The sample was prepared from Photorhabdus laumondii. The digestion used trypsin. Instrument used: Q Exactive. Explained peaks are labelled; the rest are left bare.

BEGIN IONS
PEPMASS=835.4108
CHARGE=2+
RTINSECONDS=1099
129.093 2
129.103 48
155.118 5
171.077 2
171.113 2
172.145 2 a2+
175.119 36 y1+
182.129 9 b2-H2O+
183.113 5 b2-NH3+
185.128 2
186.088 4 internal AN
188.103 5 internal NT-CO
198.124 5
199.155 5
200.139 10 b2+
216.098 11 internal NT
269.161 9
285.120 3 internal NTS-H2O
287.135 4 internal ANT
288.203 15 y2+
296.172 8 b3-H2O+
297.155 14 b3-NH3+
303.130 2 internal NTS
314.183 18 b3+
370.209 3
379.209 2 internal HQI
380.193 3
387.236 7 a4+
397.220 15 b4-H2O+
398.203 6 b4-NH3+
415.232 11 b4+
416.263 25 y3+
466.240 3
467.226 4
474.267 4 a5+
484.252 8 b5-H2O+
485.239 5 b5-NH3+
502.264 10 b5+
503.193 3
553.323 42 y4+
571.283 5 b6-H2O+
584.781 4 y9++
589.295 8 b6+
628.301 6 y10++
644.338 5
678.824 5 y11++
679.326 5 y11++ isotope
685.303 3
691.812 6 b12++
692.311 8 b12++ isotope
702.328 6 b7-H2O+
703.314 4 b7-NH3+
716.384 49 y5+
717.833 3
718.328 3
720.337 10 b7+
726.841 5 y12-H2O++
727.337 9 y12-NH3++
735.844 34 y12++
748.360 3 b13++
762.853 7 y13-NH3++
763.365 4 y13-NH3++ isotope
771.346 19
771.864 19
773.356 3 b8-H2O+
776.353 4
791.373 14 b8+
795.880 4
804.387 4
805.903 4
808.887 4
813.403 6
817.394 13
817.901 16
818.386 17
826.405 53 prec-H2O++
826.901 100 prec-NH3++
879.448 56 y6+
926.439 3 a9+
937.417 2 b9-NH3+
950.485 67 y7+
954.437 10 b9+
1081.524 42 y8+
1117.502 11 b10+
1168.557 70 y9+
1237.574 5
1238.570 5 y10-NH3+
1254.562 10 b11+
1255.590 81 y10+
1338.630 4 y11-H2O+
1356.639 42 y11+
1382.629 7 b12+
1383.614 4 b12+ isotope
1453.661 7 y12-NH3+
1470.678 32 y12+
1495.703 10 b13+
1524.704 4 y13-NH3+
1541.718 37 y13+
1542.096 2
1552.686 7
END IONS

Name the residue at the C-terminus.
Arginine, i.e. R.

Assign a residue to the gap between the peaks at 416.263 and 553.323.
A difference of 137.060 is observed; it matches histidine (H), residue mass 137.059.

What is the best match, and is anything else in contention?
KANTSSMAYYHQIR (99%)

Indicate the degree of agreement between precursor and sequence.
Since the calculated m/z is 835.4094, the error works out to +1.7 ppm.

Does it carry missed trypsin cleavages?
1 left uncut: after K1.

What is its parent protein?
Bifunctional aspartokinase/homoserine dehydrogenase (thrA, A0A6L9JP66), residues 580 to 593.